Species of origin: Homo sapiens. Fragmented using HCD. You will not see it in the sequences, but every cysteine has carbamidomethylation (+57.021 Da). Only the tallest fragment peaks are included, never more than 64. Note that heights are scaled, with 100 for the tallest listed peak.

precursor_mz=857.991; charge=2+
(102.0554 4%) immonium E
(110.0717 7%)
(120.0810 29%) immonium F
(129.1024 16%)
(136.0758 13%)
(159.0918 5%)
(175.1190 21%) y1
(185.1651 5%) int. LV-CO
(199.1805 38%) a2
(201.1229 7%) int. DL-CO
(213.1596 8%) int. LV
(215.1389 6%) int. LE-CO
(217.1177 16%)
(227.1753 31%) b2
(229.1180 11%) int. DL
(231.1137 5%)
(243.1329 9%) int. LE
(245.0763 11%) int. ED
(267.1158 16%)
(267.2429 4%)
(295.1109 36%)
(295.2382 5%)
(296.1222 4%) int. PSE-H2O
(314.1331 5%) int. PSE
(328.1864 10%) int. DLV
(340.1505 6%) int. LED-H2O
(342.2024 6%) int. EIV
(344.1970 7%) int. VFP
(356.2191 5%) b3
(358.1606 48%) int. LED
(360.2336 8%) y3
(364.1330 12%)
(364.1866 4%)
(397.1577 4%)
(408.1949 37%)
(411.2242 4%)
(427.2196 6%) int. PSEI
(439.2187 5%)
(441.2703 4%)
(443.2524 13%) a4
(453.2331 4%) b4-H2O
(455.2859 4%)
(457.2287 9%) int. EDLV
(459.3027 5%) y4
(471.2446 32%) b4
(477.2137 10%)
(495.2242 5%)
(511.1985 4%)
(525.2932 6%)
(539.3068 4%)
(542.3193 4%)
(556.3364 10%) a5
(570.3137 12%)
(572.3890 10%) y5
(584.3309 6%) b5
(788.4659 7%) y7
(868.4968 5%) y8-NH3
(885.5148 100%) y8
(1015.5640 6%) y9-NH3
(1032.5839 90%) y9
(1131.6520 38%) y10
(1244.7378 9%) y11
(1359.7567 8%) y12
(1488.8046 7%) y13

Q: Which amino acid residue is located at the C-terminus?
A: Arginine (R)

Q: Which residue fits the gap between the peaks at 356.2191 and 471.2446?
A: Delta = 115.0255; match: aspartate (D) (residue mass 115.0269).

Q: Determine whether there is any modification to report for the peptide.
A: Modifications to report: none.

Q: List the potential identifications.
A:
1. ILEDLVFPSEIVGKR: very high

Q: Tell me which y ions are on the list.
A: y1, y3, y4, y5, y7, y8, y9, y10, y11, y12 and y13.

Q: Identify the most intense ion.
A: Ion y8 is the peak at m/z 885.5148: the last 8 residues (PSEIVGKR), charge 1+.